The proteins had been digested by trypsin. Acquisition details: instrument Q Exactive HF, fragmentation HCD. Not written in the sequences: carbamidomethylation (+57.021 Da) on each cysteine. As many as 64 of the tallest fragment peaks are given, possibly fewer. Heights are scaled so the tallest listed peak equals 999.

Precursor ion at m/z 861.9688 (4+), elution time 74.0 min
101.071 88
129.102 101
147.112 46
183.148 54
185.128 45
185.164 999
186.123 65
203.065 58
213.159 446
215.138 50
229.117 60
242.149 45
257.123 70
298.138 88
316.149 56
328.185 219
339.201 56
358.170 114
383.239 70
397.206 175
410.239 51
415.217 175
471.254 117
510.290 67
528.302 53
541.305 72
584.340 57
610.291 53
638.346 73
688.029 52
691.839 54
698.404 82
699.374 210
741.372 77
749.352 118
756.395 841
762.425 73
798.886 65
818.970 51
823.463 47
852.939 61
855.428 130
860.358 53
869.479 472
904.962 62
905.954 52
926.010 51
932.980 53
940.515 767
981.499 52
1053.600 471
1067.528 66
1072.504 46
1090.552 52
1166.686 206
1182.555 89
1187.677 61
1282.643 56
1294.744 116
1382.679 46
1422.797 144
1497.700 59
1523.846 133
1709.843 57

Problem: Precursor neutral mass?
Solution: Using (m/z − 1.00728) × 4, the mass is 3443.846 Da.

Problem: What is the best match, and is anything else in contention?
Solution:
1. VIDSIDDEGKPIQALDVLTGAQLIALGGTGTHVK: firm, 99%

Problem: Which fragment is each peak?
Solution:
imm(Q): 101.071
y1-H2O: 129.102
y1: 147.112
int. AL: 185.128
a2: 185.164
int. GK: 186.123
int. DS: 203.065
b2: 213.159
int. LT: 215.138
int. ID: 229.117
int. IQ: 242.149
int. GAQ: 257.123
int. IDS-H2O: 298.138
int. IDS: 316.149
b3: 328.185
int. PIQ: 339.201
int. TGAQ: 358.170
y3: 383.239
b4-H2O: 397.206
int. PIQA: 410.239
b4: 415.217
b5-H2O: 510.290
b5: 528.302
y5: 541.305
int. PIQALD: 638.346
y7: 699.374
b14²⁺: 741.372
y8: 756.395
y16²⁺: 762.425
y17²⁺: 818.970
b16²⁺: 855.428
y9: 869.479
b17²⁺: 904.962
y19²⁺: 926.010
y10: 940.515
y11: 1053.600
b10: 1072.504
y12: 1166.686
b12: 1282.643
y13: 1294.744
y15: 1422.797
y16: 1523.846
b16: 1709.843

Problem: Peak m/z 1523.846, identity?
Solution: The peak at m/z 1523.846 is assigned to y16, which represents the last 16 residues (TGAQLIALGGTGTHVK), charge 1+.

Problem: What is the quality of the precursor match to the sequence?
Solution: From the calculated m/z, 861.9701, an error of -1.5 ppm follows.

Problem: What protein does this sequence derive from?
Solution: Uncharacterized protein LOC116298688 (LOC116298688, A0A6P8I579, Actinia tenebrosa), residues 319 to 352.

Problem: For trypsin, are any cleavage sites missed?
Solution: No missed sites.